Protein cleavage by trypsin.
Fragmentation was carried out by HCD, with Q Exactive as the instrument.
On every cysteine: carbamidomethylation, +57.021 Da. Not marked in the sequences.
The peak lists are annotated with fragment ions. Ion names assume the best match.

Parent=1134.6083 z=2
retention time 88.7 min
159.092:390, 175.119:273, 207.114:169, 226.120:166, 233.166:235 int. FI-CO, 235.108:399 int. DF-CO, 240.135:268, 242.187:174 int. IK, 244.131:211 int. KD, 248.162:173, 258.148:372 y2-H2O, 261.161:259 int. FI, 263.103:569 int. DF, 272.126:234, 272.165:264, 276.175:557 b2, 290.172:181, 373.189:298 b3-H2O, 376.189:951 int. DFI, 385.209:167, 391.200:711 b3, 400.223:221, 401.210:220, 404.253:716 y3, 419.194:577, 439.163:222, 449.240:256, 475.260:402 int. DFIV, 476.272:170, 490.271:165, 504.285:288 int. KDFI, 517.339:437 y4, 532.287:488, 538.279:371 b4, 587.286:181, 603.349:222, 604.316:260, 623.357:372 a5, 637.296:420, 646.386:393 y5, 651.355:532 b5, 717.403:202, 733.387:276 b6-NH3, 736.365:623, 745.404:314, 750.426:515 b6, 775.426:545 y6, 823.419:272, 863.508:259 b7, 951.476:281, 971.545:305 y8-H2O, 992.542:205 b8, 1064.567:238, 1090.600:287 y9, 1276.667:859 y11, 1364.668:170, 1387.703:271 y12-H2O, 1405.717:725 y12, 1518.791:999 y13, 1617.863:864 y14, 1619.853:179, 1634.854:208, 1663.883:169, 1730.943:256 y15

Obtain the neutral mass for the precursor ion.
Take the m/z, subtract 1.00728, multiply what remains by 2, and you get 2267.202 Da.

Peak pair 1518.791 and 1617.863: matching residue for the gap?
Gap of 99.072 observed, consistent with residue mass 99.068 for valine (V).

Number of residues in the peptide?
19 amino acid residues.

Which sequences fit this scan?
1. FKDFIVLEGETTIEEIKEK: 0.99

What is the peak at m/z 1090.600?
m/z 1090.600 is labelled y9, which refers to the last 9 residues (TTIEEIKEK), charge 1+.

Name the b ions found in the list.
b2, b3, b4, b5, b6, b7 and b8.

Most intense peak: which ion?
m/z 1518.791 = y13; the last 13 residues (LEGETTIEEIKEK), charge 1+.

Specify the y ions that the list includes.
y3, y4, y5, y6, y9, y11, y12, y13, y14 and y15.